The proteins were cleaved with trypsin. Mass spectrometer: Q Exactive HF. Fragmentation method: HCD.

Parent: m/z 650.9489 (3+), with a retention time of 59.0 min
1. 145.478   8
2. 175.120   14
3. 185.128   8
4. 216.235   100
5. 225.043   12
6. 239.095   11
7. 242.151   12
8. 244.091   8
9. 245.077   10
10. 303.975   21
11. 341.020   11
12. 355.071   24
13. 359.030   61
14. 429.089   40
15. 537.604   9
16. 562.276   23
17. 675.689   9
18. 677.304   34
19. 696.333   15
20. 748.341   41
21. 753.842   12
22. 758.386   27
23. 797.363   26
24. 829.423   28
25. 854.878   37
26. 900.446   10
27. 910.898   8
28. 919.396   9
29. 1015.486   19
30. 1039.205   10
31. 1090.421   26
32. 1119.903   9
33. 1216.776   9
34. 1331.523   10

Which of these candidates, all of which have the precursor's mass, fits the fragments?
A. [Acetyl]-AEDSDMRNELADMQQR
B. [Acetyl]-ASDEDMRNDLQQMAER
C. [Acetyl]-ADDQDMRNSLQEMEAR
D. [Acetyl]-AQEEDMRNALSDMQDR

A: [Acetyl]-AEDSDMRNELADMQQR. b and y ions matched to peaks: 10 for A, 4 for B, 2 for C and 2 for D.

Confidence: very strong, 99%
Annotated peaks: 748.341 -> y6 | 854.878 -> y14^2 | 677.304 -> y5 | 1090.421 -> b9 | 797.363 -> y13^2 | 562.276 -> y4 | 696.333 -> y11^2 | 175.120 -> y1 | 753.842 -> y12^2 | 919.396 -> y15^2 | 910.898 -> y15-17^2